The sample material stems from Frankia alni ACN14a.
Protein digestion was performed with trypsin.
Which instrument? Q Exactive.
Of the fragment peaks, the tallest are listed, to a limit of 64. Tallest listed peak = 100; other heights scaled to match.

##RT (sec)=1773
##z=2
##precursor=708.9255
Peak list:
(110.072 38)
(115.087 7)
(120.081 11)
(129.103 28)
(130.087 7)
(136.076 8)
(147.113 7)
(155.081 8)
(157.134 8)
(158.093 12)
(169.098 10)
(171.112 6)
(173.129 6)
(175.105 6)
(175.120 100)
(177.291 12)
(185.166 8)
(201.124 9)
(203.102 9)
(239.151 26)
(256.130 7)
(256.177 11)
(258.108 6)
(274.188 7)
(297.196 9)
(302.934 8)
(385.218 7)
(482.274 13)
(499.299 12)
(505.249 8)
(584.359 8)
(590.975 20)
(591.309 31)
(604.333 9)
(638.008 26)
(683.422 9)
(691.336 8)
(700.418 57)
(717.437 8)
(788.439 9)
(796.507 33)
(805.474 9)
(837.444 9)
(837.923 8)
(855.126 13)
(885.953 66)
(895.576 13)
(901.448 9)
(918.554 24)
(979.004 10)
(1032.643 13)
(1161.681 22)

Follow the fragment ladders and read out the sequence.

The neutral mass of the precursor (m/z 708.9255, 2+) is 1415.836 Da.

With water plus a proton (19.018) as the starting point, the y ladder from the C-terminus reads:
y1 175.120: +156.102 = R
y2 274.188: +99.068 = V
y? 499.299: +225.111 = a mass that would fit P + Q
y? 683.422: +184.123 = a mass that would fit A + L/I
y? 796.507: +113.085 = L/I
y? 895.576: +99.069 = V
y? 1032.643: +137.067 = H
y? 1161.681: +129.038 = E
Remainder from the last y ion to MH+: 255.16 = a mass that would fit R + V

b ions in order from the N-terminus, measured from a proton (1.007):
b2 256.177: +255.170 = a mass that would fit R + V
b3 385.218: +129.041 = E
b? 805.474: +420.256 = a gap, not read here
b? 918.554: +113.080 = L/I

Joining the ladders at b 805.474 and y 683.422: 71.04 = A

Reading, N- to C-terminus: [gap 255.170]EHVLAL[gap 225.111]VR (unresolved stretches are given as masses). Leu and Ile weigh the same, so both are written L.

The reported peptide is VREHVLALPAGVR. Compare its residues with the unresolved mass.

255.170 = VR (calculated 255.170)
225.111 = PAG (calculated 225.111)
The peptide's calculated mass is 1415.836 Da.

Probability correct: 99%
Marked peaks:
110.072 → Imm-H
158.093 → y1-NH3
169.098 → int PA
175.120 → y1
239.151 → b2-NH3
256.177 → b2
274.188 → y2
385.218 → b3
482.274 → y5-NH3
499.299 → y5
505.249 → b4-NH3
683.422 → y7
700.418 → p-NH3 2+
788.439 → b7-NH3
796.507 → y8
805.474 → b7
895.576 → y9
918.554 → b8
1032.643 → y10
1161.681 → y11